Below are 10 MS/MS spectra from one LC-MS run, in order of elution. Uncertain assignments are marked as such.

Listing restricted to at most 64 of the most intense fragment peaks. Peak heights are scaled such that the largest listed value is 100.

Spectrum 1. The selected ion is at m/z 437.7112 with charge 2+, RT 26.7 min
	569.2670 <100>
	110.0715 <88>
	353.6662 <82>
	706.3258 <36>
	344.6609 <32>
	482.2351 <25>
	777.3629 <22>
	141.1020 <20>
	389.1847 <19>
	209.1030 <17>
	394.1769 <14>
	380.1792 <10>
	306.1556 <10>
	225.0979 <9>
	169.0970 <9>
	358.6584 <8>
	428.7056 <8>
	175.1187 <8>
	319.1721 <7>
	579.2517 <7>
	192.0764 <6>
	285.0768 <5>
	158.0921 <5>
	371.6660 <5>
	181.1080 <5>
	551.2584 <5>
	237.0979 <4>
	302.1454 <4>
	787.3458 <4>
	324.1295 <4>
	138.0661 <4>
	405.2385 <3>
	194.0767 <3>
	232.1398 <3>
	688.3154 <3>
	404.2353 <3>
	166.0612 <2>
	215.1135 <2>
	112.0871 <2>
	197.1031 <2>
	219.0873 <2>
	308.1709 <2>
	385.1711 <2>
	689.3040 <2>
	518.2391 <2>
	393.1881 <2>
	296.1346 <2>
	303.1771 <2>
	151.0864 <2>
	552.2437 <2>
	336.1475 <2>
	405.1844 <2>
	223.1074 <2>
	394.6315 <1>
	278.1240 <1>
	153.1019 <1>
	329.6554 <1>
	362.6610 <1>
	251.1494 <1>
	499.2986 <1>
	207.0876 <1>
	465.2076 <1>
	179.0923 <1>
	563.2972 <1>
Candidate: PAHSYSGR (near certain, 99%)
Calculated monoisotopic mass: 873.4093 Da
Species: Homo sapiens
Matched peaks: {"110.0715": "imm. H", "112.0871": "imm. R-NH3", "141.1020": "a2", "151.0864": "b2-H2O", "158.0921": "y1-NH3", "169.0970": "b2", "175.1187": "y1", "181.1080": "internal AH-CO", "197.1031": "internal HS-CO", "207.0876": "internal HS-H2O", "209.1030": "internal AH", "215.1135": "y2-NH3", "225.0979": "internal HS", "232.1398": "y2", "278.1240": "internal AHS-H2O", "296.1346": "internal AHS", "302.1454": "y3-NH3", "306.1556": "b3", "319.1721": "y3", "344.6609": "y6-H2O^2", "353.6662": "y6^2", "380.1792": "y7-H2O^2", "389.1847": "y7^2", "393.1881": "b4", "428.7056": "precursor-H2O^2", "465.2076": "y4-NH3", "482.2351": "y4", "551.2584": "y5-H2O", "552.2437": "y5-NH3", "569.2670": "y5", "688.3154": "y6-H2O", "689.3040": "y6-NH3", "706.3258": "y6", "777.3629": "y7"}

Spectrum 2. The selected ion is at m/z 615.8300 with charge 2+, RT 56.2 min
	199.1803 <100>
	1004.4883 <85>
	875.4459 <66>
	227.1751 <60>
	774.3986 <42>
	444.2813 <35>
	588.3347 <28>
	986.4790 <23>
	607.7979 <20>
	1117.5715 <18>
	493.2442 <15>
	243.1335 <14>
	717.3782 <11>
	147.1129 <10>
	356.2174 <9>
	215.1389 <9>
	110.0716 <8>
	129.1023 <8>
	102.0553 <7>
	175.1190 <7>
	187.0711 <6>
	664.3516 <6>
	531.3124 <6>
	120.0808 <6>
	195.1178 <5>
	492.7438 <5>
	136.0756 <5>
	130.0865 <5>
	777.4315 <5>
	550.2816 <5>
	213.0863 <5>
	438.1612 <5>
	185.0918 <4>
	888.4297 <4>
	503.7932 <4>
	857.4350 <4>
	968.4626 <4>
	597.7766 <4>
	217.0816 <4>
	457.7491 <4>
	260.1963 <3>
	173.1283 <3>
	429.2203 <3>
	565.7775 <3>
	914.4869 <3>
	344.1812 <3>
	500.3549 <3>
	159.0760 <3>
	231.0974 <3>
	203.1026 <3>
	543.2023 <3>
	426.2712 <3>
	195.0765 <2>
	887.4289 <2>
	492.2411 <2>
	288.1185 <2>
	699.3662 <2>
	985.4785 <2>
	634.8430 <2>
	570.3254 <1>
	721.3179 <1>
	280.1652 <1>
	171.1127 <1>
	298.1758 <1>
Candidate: ILETGEGSPSLK (near certain, 99%)
Calculated monoisotopic mass: 1229.6503 Da
Species: Homo sapiens
Matched peaks: {"102.0553": "imm. E", "129.1023": "y1-H2O", "130.0865": "y1-NH3", "147.1129": "y1", "159.0760": "internal TG", "185.0918": "internal SP", "187.0711": "internal GE", "199.1803": "a2", "203.1026": "internal ET-CO", "213.0863": "internal ET-H2O", "215.1389": "internal LE-CO", "227.1751": "b2", "231.0974": "internal ET", "243.1335": "internal LE", "260.1963": "y2", "280.1652": "internal PSL-H2O", "288.1185": "internal ETG", "298.1758": "internal PSL", "344.1812": "internal LET", "356.2174": "b3", "426.2712": "y4-H2O", "429.2203": "y9-H2O^2", "444.2813": "y4", "531.3124": "y5", "550.2816": "y11-H2O^2", "570.3254": "y6-H2O", "588.3347": "y6", "699.3662": "y7-H2O", "717.3782": "y7", "774.3986": "y8", "857.4350": "y9-H2O", "875.4459": "y9", "986.4790": "y10-H2O", "1004.4883": "y10", "1117.5715": "y11"}

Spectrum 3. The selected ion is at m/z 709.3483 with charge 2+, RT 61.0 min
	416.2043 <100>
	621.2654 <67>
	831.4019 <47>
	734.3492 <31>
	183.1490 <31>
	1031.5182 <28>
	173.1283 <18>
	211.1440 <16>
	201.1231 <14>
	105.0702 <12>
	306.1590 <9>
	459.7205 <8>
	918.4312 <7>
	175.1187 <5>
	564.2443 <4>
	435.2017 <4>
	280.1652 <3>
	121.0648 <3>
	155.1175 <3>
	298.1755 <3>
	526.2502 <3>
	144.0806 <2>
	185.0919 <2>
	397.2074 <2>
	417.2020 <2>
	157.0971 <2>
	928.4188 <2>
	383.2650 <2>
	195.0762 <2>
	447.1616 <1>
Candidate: Q(+0.98)EKLSPLGEEMR (toss-up, 55%); alternatively QEKLSPLGEEMR via the M+1 peak (long shot, 30%)
A deamidated peptide is hard to tell from a heavier isotope of the unmodified one.
Species: Homo sapiens
Matched peaks, taking the likeliest candidate: {"157.0971": "internal SP-CO", "173.1283": "internal LS-CO", "175.1187": "y1", "183.1490": "internal PL-CO", "185.0919": "internal SP", "201.1231": "internal LS", "211.1440": "internal PL", "280.1652": "internal LSP-H2O", "298.1755": "internal LSP", "306.1590": "y2", "397.2074": "internal PLGE", "416.2043": "y7^2", "435.2017": "y3", "459.7205": "y8^2", "526.2502": "internal PLGEE", "564.2443": "y4", "621.2654": "y5", "734.3492": "y6", "831.4019": "y7", "918.4312": "y8", "1031.5182": "y9"}

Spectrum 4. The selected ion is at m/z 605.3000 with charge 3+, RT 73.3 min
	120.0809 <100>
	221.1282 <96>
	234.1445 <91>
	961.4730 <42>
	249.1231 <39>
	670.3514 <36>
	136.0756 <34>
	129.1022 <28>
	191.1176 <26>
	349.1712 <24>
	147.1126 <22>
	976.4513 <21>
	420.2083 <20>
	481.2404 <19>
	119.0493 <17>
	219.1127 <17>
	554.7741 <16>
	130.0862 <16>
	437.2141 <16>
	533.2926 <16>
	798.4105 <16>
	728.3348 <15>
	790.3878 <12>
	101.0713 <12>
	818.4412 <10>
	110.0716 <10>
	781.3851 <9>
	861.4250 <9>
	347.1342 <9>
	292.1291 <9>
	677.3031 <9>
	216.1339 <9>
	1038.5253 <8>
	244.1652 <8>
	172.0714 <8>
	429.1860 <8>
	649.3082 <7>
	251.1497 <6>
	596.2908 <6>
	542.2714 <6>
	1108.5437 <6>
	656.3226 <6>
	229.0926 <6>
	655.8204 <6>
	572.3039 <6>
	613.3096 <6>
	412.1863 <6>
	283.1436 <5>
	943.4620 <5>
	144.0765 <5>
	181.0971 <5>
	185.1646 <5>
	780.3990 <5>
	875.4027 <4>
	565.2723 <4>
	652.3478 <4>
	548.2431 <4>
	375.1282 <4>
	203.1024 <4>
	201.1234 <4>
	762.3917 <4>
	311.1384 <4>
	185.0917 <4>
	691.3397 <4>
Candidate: (+42.01)-SRFATTFYQHLADSK (near certain, 99%)
Calculated monoisotopic mass: 1812.8795 Da
Species: Homo sapiens
Matched peaks: {"101.0713": "imm. Q", "110.0716": "imm. H", "120.0809": "imm. F", "129.1022": "y1-H2O", "130.0862": "y1-NH3", "136.0756": "imm. Y", "147.1126": "y1", "185.0917": "internal TT-H2O", "191.1176": "internal FA-CO", "203.1024": "internal TT", "216.1339": "y2-H2O", "219.1127": "internal FA", "221.1282": "internal TF-CO", "234.1445": "y2", "249.1231": "internal TF", "251.1497": "internal HL", "283.1436": "internal FY-CO", "292.1291": "internal YQ", "311.1384": "internal FY", "349.1712": "y3", "412.1863": "internal TFY", "420.2083": "y4", "429.1860": "internal YQH", "437.2141": "internal HLAD", "481.2404": "y8^2", "533.2926": "y5", "542.2714": "internal YQHL", "554.7741": "y9^2", "596.2908": "y10-H2O^2", "655.8204": "y11^2", "656.3226": "y11^2 iso1", "670.3514": "y6", "691.3397": "y12^2", "780.3990": "y7-H2O", "781.3851": "y7-NH3", "798.4105": "y7", "943.4620": "y8-H2O", "961.4730": "y8", "1108.5437": "y9"}

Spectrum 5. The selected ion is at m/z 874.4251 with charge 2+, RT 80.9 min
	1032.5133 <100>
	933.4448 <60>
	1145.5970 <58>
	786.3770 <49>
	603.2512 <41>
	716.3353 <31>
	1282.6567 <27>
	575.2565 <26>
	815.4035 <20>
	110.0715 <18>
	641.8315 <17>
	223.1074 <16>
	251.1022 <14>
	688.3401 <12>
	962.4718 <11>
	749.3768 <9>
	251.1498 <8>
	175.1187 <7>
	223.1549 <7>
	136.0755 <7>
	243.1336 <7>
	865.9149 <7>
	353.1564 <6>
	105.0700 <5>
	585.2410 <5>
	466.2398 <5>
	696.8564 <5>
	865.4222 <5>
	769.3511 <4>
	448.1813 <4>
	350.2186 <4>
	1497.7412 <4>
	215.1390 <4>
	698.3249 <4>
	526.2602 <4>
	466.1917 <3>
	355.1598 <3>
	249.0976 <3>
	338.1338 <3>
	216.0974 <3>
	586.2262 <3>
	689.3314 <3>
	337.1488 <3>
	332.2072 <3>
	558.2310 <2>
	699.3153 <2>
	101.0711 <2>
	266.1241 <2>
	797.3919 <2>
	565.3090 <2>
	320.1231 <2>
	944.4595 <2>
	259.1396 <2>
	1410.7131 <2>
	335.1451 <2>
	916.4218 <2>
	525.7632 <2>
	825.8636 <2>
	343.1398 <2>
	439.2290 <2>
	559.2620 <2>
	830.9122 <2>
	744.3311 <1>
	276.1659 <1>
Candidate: SYSQHIVFPYSYTR (near certain, 99%)
Calculated monoisotopic mass: 1746.8366 Da
Species: Homo sapiens
Matched peaks: {"101.0711": "imm. Q", "110.0715": "imm. H", "136.0755": "imm. Y", "175.1187": "y1", "216.0974": "internal SQ", "223.1074": "a2", "223.1549": "internal HI-CO", "251.1022": "b2", "251.1498": "internal HI", "259.1396": "y2-NH3", "266.1241": "internal QH", "276.1659": "y2", "320.1231": "b3-H2O", "335.1451": "internal SQH-H2O", "338.1338": "b3", "350.2186": "internal HIV", "353.1564": "internal SQH", "439.2290": "y3", "448.1813": "b4-H2O", "466.1917": "b4", "466.2398": "internal SQHI", "526.2602": "y4", "575.2565": "a5", "585.2410": "b5-H2O", "586.2262": "b5-NH3", "603.2512": "b5", "641.8315": "y10^2", "688.3401": "a6", "696.8564": "y11-H2O^2", "698.3249": "b6-H2O", "699.3153": "b6-NH3", "716.3353": "b6", "749.3768": "y12^2", "769.3511": "y6-NH3", "786.3770": "y6", "797.3919": "b7-H2O", "815.4035": "b7", "830.9122": "y13^2", "865.4222": "precursor-H2O^2", "865.9149": "precursor-NH3^2", "916.4218": "y7-NH3", "933.4448": "y7", "944.4595": "b8-H2O", "962.4718": "b8", "1032.5133": "y8", "1145.5970": "y9", "1282.6567": "y10", "1410.7131": "y11", "1497.7412": "y12"}

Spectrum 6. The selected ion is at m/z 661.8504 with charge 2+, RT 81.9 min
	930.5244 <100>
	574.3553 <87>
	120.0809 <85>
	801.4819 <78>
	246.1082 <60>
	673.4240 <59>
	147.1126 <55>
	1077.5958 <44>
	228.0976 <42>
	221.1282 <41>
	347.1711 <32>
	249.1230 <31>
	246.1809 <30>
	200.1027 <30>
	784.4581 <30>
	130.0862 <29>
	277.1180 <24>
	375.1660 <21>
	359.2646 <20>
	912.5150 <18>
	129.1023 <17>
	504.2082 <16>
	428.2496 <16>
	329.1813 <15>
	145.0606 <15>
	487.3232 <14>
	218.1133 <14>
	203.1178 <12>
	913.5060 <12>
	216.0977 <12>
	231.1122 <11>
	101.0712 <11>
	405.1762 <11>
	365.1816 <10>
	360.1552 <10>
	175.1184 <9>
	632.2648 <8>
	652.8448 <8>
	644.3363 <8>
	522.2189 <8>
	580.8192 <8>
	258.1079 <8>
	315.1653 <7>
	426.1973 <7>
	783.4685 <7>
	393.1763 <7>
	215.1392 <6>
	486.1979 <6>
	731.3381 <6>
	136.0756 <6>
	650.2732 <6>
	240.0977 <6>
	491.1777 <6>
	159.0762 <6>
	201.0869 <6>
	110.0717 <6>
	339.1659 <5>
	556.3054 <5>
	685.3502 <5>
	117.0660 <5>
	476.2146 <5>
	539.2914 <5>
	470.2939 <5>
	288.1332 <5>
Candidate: SGTFEQVSQLVK (near certain, 99%)
Calculated monoisotopic mass: 1321.6878 Da
Species: Homo sapiens
Matched peaks: {"101.0712": "imm. Q", "117.0660": "a2", "120.0809": "imm. F", "129.1023": "y1-H2O", "130.0862": "y1-NH3", "145.0606": "b2", "147.1126": "y1", "159.0762": "internal GT", "216.0977": "internal SQ", "218.1133": "a3", "221.1282": "internal TF-CO", "228.0976": "b3-H2O", "231.1122": "internal TF-H2O", "240.0977": "internal EQ-H2O", "246.1082": "b3", "246.1809": "y2", "249.1230": "internal TF", "258.1079": "internal EQ", "277.1180": "internal FE", "315.1653": "internal QVS", "329.1813": "internal SQL", "359.2646": "y3", "365.1816": "a4", "375.1660": "b4-H2O", "393.1763": "b4", "405.1762": "internal FEQ", "428.2496": "internal VSQL", "470.2939": "y4-NH3", "487.3232": "y4", "504.2082": "b5-H2O", "522.2189": "b5", "574.3553": "y5", "580.8192": "y10-H2O^2", "632.2648": "b6-H2O", "650.2732": "b6", "652.8448": "precursor-H2O^2", "673.4240": "y6", "731.3381": "b7-H2O", "783.4685": "y7-H2O", "784.4581": "y7-NH3", "801.4819": "y7", "912.5150": "y8-H2O", "913.5060": "y8-NH3", "930.5244": "y8", "1077.5958": "y9"}

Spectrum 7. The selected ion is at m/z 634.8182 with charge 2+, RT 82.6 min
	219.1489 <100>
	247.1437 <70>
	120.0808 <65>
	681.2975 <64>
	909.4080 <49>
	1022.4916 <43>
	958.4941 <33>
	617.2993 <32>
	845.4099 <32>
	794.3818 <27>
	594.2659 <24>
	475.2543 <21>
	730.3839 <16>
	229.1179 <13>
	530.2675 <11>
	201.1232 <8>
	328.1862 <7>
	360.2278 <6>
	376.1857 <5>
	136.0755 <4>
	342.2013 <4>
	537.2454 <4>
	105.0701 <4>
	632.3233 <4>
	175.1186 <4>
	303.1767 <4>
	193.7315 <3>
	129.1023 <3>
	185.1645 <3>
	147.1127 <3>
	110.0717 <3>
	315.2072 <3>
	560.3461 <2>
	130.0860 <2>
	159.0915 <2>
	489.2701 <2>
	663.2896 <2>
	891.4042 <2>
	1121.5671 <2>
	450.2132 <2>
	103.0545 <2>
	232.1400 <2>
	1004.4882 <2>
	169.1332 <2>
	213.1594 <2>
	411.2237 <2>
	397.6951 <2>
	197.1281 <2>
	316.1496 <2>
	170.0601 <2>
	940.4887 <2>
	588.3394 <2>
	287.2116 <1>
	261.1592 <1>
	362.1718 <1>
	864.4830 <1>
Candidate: FVIDISGSM(+15.99)AGR (near certain, 99%)
Calculated monoisotopic mass: 1267.6231 Da
Species: Homo sapiens
Matched peaks: {"120.0808": "imm. F", "175.1186": "y1", "185.1645": "internal VI-CO", "201.1232": "internal IS", "213.1594": "internal VI", "219.1489": "a2", "229.1179": "internal ID", "232.1400": "y2", "247.1437": "b2", "303.1767": "y3", "316.1496": "internal DIS", "328.1862": "internal VID", "342.2013": "internal IDI", "360.2278": "b3", "397.6951": "y8^2", "450.2132": "y4", "475.2543": "b4", "530.2675": "y6-CH4SO", "537.2454": "y5", "560.3461": "a5", "588.3394": "b5", "594.2659": "y6", "617.2993": "y7-CH4SO", "663.2896": "y7-H2O", "681.2975": "y7", "730.3839": "y8-CH4SO", "794.3818": "y8", "845.4099": "y9-CH4SO", "891.4042": "y9-H2O", "909.4080": "y9", "958.4941": "y10-CH4SO", "1004.4882": "y10-H2O", "1022.4916": "y10", "1121.5671": "y11"}

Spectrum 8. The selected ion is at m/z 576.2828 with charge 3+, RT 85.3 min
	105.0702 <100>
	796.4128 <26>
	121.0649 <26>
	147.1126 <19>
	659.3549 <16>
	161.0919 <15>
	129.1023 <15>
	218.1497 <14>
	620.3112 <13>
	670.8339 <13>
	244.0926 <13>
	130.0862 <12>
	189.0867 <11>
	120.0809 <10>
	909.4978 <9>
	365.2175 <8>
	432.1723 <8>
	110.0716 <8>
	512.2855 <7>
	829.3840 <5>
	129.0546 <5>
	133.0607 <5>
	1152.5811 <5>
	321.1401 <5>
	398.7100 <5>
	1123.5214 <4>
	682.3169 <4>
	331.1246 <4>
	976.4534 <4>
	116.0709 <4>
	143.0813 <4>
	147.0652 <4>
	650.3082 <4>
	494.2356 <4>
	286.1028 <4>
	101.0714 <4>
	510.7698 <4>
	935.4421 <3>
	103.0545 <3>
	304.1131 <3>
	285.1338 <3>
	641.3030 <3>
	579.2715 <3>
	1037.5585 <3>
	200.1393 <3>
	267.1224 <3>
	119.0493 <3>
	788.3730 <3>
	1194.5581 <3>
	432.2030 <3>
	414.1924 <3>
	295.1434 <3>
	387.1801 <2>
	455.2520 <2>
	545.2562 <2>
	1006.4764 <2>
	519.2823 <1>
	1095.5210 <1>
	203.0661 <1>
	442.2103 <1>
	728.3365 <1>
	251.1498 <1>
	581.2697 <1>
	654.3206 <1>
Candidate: (+42.01)-SEKTSDQIHFFFAK (near certain, 99%)
Calculated monoisotopic mass: 1725.8362 Da
Species: Homo sapiens
Matched peaks: {"101.0714": "imm. Q", "110.0716": "imm. H", "120.0809": "imm. F", "129.1023": "y1-H2O", "130.0862": "y1-NH3", "147.1126": "y1", "200.1393": "y2-H2O", "218.1497": "y2", "286.1028": "internal TSD-H2O", "304.1131": "internal TSD", "331.1246": "internal SDQ", "365.2175": "y3", "398.7100": "y6^2", "432.1723": "internal TSDQ", "432.2030": "internal HFF", "442.2103": "internal FFF", "455.2520": "y7^2", "494.2356": "internal DQIH", "510.7698": "y8-NH3^2", "512.2855": "y4", "519.2823": "y8^2", "579.2715": "internal HFFF", "620.3112": "y10^2", "659.3549": "y5", "670.8339": "y11^2", "796.4128": "y6", "909.4978": "y7", "1037.5585": "y8", "1152.5811": "y9"}

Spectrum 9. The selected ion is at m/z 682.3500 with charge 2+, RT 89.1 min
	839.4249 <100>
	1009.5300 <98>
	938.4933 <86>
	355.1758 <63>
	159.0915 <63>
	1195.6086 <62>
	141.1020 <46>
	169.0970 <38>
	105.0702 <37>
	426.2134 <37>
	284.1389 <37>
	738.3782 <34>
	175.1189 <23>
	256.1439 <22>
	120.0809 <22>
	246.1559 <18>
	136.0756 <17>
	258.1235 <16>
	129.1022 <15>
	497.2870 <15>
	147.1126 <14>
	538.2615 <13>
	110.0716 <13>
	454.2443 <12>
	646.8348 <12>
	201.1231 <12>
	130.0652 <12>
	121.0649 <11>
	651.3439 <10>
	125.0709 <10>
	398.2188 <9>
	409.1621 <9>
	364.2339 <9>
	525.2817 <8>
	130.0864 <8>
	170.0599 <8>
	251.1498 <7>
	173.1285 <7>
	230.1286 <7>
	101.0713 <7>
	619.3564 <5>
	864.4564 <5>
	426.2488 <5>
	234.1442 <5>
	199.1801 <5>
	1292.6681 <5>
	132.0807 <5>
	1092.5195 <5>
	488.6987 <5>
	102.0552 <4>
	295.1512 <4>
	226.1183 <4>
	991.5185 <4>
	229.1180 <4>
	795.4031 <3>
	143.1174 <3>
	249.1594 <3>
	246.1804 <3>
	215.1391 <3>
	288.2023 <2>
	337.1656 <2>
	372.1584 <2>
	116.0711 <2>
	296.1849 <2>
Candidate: APWAVTSLYEAR (near certain, 99%)
Calculated monoisotopic mass: 1362.6932 Da
Species: Homo sapiens
Matched peaks: {"102.0552": "imm. E", "136.0756": "imm. Y", "141.1020": "a2", "159.0915": "imm. W", "169.0970": "b2", "173.1285": "internal VT-CO", "175.1189": "y1", "201.1231": "internal VT", "230.1286": "internal WA-CO", "246.1559": "y2", "256.1439": "internal PW-CO", "258.1235": "internal WA", "284.1389": "internal PW", "337.1656": "b3-H2O", "355.1758": "b3", "398.2188": "a4", "426.2134": "b4", "454.2443": "internal PWAV", "497.2870": "a5", "525.2817": "b5", "538.2615": "y4", "646.8348": "y11^2", "651.3439": "y5", "738.3782": "y6", "839.4249": "y7", "938.4933": "y8", "991.5185": "y9-H2O", "1009.5300": "y9", "1195.6086": "y10", "1292.6681": "y11"}

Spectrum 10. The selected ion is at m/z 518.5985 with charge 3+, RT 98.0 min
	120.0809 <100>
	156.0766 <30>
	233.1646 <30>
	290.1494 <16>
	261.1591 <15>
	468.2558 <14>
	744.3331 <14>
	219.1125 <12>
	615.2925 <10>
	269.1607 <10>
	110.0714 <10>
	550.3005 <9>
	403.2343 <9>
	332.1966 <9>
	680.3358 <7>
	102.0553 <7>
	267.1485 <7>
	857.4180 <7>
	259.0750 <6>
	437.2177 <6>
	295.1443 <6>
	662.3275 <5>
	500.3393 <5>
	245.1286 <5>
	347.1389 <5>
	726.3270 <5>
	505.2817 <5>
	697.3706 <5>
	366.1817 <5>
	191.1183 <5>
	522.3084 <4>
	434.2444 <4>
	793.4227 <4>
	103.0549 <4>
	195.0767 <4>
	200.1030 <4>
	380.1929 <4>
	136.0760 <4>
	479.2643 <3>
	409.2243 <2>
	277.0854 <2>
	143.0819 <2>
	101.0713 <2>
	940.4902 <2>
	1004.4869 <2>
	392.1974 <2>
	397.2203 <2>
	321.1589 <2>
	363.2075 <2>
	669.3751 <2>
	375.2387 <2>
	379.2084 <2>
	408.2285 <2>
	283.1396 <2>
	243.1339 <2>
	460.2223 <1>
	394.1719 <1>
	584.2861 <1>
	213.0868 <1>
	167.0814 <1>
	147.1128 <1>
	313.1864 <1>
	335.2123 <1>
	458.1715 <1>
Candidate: LFAAFFLEM(+15.99)AQLH (near certain, 99%)
Calculated monoisotopic mass: 1552.7748 Da
Species: Homo sapiens
Matched peaks: {"101.0713": "imm. Q", "102.0553": "imm. E", "110.0714": "imm. H", "120.0809": "imm. F", "143.0819": "internal AA", "156.0766": "y1", "191.1183": "internal FA-CO", "200.1030": "internal AQ", "219.1125": "internal FA", "233.1646": "a2", "243.1339": "internal LE", "259.0750": "internal EM(+15.99)-H2O", "261.1591": "b2", "267.1485": "internal FF-CO", "269.1607": "y2", "277.0854": "internal EM(+15.99)", "290.1494": "internal FAA", "295.1443": "internal FF", "313.1864": "internal AQL", "332.1966": "b3", "347.1389": "internal M(+15.99)AQ", "366.1817": "internal AFF", "375.2387": "a4", "379.2084": "y3-H2O", "380.1929": "y3-NH3", "397.2203": "y3", "403.2343": "b4", "408.2285": "internal FFL", "437.2177": "internal FAAF", "460.2223": "internal M(+15.99)AQL", "468.2558": "y4", "479.2643": "internal AFFL", "522.3084": "a5", "550.3005": "b5", "615.2925": "y5", "669.3751": "a6", "680.3358": "y6-CH4SO", "697.3706": "b6", "726.3270": "y6-H2O", "744.3331": "y6", "793.4227": "y7-CH4SO", "857.4180": "y7", "940.4902": "y8-CH4SO", "1004.4869": "y8"}

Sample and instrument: The sample derives from Homo sapiens. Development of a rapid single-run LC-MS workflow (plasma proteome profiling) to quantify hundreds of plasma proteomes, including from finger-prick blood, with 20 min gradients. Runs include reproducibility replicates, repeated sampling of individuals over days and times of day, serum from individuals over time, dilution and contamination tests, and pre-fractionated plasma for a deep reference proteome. Recorded for this sample: extract: depleted plasma, basic reversed-phase peptide fraction; fraction: 5. Fragmentation technique: HCD.